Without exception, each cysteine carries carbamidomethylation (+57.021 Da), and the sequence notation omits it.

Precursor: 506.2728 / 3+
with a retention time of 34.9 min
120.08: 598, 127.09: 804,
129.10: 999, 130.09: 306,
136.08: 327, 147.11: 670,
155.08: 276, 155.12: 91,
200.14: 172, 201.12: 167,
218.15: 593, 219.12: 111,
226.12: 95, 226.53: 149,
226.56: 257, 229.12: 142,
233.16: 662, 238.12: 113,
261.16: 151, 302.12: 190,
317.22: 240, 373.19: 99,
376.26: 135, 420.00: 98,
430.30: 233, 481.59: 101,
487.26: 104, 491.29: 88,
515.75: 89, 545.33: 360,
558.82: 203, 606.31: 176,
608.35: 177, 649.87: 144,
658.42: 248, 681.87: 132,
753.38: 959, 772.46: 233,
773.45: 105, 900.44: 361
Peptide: GPM(ox)VSEKNLDIVAK
Certainty: possible
Competing matches: GPM(ox)VTDKNLDIVAK (possible)
Another sequence also explains some of the peaks.
Precursor neutral mass: 1515.797 Da
Assignments under the best match:
120.08: 598 unknown, 127.09: 804 a2,
129.10: 999 y1-H2O, 130.09: 306 y1-NH3,
136.08: 327 unknown, 147.11: 670 y1,
155.08: 276 b2, 155.12: 91 unknown,
200.14: 172 y2-H2O, 201.12: 167 y2-NH3,
218.15: 593 y2, 219.12: 111 unknown,
226.12: 95 unknown, 226.53: 149 unknown,
226.56: 257 unknown, 229.12: 142 internal LD,
233.16: 662 unknown, 238.12: 113 b3-CH4SO,
261.16: 151 unknown, 302.12: 190 b3,
317.22: 240 y3, 373.19: 99 unknown,
376.26: 135 unknown, 420.00: 98 unknown,
430.30: 233 y4, 481.59: 101 unknown,
487.26: 104 y13 3+, 491.29: 88 unknown,
515.75: 89 unknown, 545.33: 360 y5,
558.82: 203 y10 2+, 606.31: 176 unknown,
608.35: 177 y11 2+, 649.87: 144 y12-CH4SO 2+,
658.42: 248 y6, 681.87: 132 y12 2+,
753.38: 959 unknown, 772.46: 233 y7,
773.45: 105 unknown, 900.44: 361 unknown
Apparently also in the isolation window: LFFDDTKK (2+, m/z 507.27): 261.16 b2 | 376.26 y3 | 491.29 y4 | 606.31 y5 | 753.38 y6

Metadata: The specimen is from Fomitopsis pinicola. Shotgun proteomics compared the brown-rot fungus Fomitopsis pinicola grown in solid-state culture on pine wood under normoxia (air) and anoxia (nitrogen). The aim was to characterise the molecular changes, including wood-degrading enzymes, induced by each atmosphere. Protein digestion was performed with trypsin. The experiment used Orbitrap Exploris 480 as its mass spectrometer.